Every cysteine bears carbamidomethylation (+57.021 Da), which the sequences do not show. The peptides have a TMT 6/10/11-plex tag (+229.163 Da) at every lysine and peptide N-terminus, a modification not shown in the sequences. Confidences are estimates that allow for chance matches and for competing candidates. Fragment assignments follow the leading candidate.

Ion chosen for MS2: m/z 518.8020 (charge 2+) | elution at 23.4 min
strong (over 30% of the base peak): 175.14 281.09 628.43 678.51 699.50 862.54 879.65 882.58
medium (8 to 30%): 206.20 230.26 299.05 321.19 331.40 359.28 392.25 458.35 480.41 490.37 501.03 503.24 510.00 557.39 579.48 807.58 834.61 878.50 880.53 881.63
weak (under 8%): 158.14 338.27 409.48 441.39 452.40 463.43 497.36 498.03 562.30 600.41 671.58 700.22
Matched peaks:
- 175.14: y1 +R
- 338.27: y2 +Y
- 480.41: y4 +AA
- 579.48: y5 +V
- 678.51: y6 +V
- 359.28: b1 +E
- 458.35: b2 +V
- 557.39: b3 +V
- 628.43: b4 +A
- 699.50: b5 +A
- 862.54: b6 +Y
- 158.14: y1-NH3
- 321.19: y2-NH3
- 392.25: y3-NH3
- 463.43: y4-NH3
- 562.30: y5-NH3
- 441.39: b2-NH3
- 600.41: a4
- 671.58: a5
- 510.00: precursor-H2O++
Candidates, best first:
1) EVVAAYR (confidence 99%)
Error: -2.1 ppm
Matched intensity: 57%

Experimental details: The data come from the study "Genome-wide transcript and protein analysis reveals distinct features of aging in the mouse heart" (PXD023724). The material is from Mus musculus. Sample conditions: strain: Diversity Outbred; material: heart; mixed in run: 10 mice of ages 6, 12 and 18 months, both sexes. Peptides were generated by digestion with trypsin. Instrument: Orbitrap Fusion; fragmentation: CID. Fragment m/z values are accurate only to about 0.5.